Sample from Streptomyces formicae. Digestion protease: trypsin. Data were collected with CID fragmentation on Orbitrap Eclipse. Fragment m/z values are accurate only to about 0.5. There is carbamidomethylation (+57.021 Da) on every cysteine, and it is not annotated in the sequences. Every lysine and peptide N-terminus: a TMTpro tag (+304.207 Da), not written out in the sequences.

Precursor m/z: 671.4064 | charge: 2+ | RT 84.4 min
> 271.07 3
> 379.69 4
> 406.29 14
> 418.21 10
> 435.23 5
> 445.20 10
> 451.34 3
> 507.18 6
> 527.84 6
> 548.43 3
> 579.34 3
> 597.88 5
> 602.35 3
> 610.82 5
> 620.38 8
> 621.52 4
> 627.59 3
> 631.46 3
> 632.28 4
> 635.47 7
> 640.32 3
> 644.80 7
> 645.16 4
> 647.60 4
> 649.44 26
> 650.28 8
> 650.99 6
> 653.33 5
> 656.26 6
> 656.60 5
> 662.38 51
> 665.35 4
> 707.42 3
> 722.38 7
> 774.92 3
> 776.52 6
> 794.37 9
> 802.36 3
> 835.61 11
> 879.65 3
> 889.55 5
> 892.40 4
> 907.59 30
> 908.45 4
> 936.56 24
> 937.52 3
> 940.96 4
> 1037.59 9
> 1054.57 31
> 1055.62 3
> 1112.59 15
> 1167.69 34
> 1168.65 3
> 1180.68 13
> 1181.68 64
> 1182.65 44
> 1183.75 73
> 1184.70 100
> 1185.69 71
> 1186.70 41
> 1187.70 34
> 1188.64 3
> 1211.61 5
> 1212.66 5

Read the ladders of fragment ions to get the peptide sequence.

With a charge of 2+, the precursor at m/z 671.4064 amounts to 1340.798 Da as a neutral molecule.

y ions in order from the C-terminus, measured from water plus a proton (19.018):
y(n) 435.23: +416.21 = a stretch that the mass alone does not identify
y(n) 548.43: +113.20 = L/I
y(n) 635.47: +87.04 = S
y(n) 722.38: +86.91 = S
y(n) 835.61: +113.23 = L/I
y(n) 936.56: +100.95 = T
Between the last y ion and the whole peptide (MH+): 405.25 = T with the terminal +304.21

Reading from the N-terminal end, the b series starts at a proton (1.007):
b1 406.29: +405.28 = T with the terminal +304.21
b2 507.18: +100.89 = T
b3 620.38: +113.20 = L/I
b4 707.42: +87.04 = S
b5 794.37: +86.95 = S
b6 907.59: +113.22 = L/I
b7 1054.57: +146.98 = F
b8 1167.69: +113.12 = L/I
Whole peptide (MH+, less water) minus the last b ion: 156.10 = R

Calculated mass 1340.799 Da; matched peptide TTLSSLFIR. The masses do not tell L from I, so that choice is not read from the ladders.

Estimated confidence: near certain, 99%
Ion assignments: 406.29 is b1 | 418.21 is y3-NH3 or y7^2+ | 435.23 is y3 | 507.18 is b2 | 548.43 is y4 | 602.35 is b3-H2O | 620.38 is b3 | 621.52 is b3 M+1 | 635.47 is y5 | 662.38 is parent-H2O^2+ | 707.42 is b4 | 722.38 is y6 | 776.52 is b5-H2O | 794.37 is b5 | 835.61 is y7 | 889.55 is b6-H2O | 907.59 is b6 | 908.45 is b6 M+1 | 936.56 is y8 | 937.52 is y8 M+1 | 1037.59 is b7-NH3 | 1054.57 is b7 | 1055.62 is b7 M+1 | 1167.69 is b8 | 1168.65 is b8 M+1